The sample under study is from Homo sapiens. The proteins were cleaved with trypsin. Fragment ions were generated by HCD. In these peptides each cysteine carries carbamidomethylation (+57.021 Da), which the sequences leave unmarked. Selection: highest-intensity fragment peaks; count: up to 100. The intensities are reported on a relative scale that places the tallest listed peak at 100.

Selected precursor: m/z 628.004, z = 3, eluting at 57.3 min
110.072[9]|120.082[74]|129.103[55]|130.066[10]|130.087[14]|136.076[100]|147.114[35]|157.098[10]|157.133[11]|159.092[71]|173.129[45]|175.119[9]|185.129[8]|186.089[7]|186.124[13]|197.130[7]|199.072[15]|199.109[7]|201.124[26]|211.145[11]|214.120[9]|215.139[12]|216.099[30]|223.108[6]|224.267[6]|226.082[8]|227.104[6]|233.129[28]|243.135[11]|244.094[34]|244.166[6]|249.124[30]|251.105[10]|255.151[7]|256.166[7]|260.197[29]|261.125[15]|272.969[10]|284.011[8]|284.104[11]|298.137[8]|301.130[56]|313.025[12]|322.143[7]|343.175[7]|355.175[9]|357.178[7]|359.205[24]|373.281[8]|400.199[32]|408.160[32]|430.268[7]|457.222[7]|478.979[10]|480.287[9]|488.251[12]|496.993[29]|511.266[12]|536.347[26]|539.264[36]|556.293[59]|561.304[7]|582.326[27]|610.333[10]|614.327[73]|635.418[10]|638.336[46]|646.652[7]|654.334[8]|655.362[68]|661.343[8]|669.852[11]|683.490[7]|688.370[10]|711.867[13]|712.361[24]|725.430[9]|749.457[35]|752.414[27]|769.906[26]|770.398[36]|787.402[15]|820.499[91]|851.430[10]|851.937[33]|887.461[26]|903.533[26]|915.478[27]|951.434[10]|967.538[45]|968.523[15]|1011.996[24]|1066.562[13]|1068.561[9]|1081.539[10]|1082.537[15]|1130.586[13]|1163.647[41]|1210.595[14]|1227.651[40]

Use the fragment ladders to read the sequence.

A precursor at m/z 628.004 with charge 3+ means a neutral mass of 1880.990 Da.

For the y series, read from the C-terminus and start from water plus a proton (19.018):
y1 147.114: +128.096 = K
y2 260.197: +113.083 = L/I
y3 373.281: +113.084 = L/I
y4 536.347: +163.066 = Y
y5 635.418: +99.071 = V
y6 749.457: +114.039 = N
y7 820.499: +71.042 = A
y8 967.538: +147.039 = M(+15.99)
y9 1130.586: +163.048 = Y
y10 1227.651: +97.065 = P
MH+ minus the last y ion: 654.35 = residues not identified by this step

The b ladder begins at 1.007 (a proton) and is read from the N-terminus:
b? 157.098: +156.091 = a gap, perhaps R, or G + V
b? 256.166: +99.068 = V
b? 556.293: +300.127 = a gap, perhaps H + Y, or N + W
b? 655.362: +99.069 = V
b? 752.414: +97.052 = P
b? 915.478: +163.064 = Y

Reading, N- to C-terminus: (156.091 Da)V(300.127 Da)VPYM(+15.99)ANVYLLK (unresolved stretches are given as masses). L = Leu or Ile.

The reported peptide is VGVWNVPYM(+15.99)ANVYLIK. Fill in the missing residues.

The gap of 156.091 is VG, calculated 156.090.
The gap of 300.127 is WN, calculated 300.122.
Whole peptide: calculated 1880.986 Da, measured 1880.990.

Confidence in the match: 0.99
Ion assignments:
m/z 147.11: y1
m/z 260.20: y2
m/z 373.28: y3
m/z 536.35: y4
m/z 635.42: y5
m/z 749.46: y6
m/z 820.50: y7
m/z 967.54: y8
m/z 1130.59: y9
m/z 1227.65: y10
m/z 614.33: y10++
m/z 157.10: b2
m/z 256.17: b3
m/z 556.29: b5
m/z 655.36: b6
m/z 752.41: b7
m/z 915.48: b8
m/z 130.09: y1-NH3
m/z 903.53: y8-CH4SO
m/z 1163.65: y10-CH4SO
m/z 582.33: y10-CH4SO++
m/z 712.36: y12-NH3++
m/z 539.26: b5-NH3
m/z 638.34: b6-NH3
m/z 129.10: a2
m/z 186.09: internal AN
m/z 186.12: internal NV-CO
m/z 197.13: internal VP
m/z 214.12: internal NV
m/z 233.13: internal PY-CO
m/z 261.13: internal PY
m/z 301.13: internal WN
m/z 400.20: internal VWN
m/z 408.16: internal PYM(+15.99)
m/z 457.22: internal GVWN
m/z 136.08: immonium Y
m/z 159.09: immonium W